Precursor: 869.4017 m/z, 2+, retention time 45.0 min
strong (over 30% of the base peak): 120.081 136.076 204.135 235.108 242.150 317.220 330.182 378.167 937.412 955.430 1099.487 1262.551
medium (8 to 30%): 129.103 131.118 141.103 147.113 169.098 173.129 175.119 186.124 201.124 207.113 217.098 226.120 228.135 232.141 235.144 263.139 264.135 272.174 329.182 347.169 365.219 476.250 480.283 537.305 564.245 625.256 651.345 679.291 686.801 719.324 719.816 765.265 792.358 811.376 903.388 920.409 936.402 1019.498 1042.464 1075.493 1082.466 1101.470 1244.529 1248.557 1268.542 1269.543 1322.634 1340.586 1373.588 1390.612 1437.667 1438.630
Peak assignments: 120.08 is imm. F, 129.10 is y(1)-H2O, 136.08 is imm. Y, 147.11 is y(1), 173.13 is int(SI-CO), 186.12 is y(2)-H2O, 201.12 is int(SI), 204.14 is y(2), 207.11 is a(2), 217.10 is b(2)-H2O, 235.11 is b(2), 242.15 is int(IQ), 317.22 is y(3), 329.18 is int(SIQ), 330.18 is b(3)-H2O, 476.25 is b(4), 480.28 is y(4), 537.31 is y(5), 651.35 is y(6), 686.80 is y(13)-H2O++, 811.38 is y(7), 937.41 is y(9)-H2O, 955.43 is y(9), 1042.46 is y(10), 1082.47 is y(11)-NH3, 1099.49 is y(11), 1244.53 is y(12)-H2O, 1262.55 is y(12), 1373.59 is y(13)-NH3, 1390.61 is y(13)
Possible peptides:
- FSIQYGSGSC(cam)NGYLGK 99%
PTMs: carbamidomethylation on C10; Elemental formula: C76H112N20O25S; Calculated monoisotopic mass: 1736.7828 Da; Share of listed intensity explained: 61%; Bonds covered: 13 of 15
Probable second peptide in the scan: LWPAGSSTPVDYDGDR [z=2] - 175.12 is y(1), 347.17 is y(3), 625.26 is y(5), 936.40 is y(8), 1268.54 is y(12)

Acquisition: The proteins were cleaved with trypsin. Fragmentation | HCD.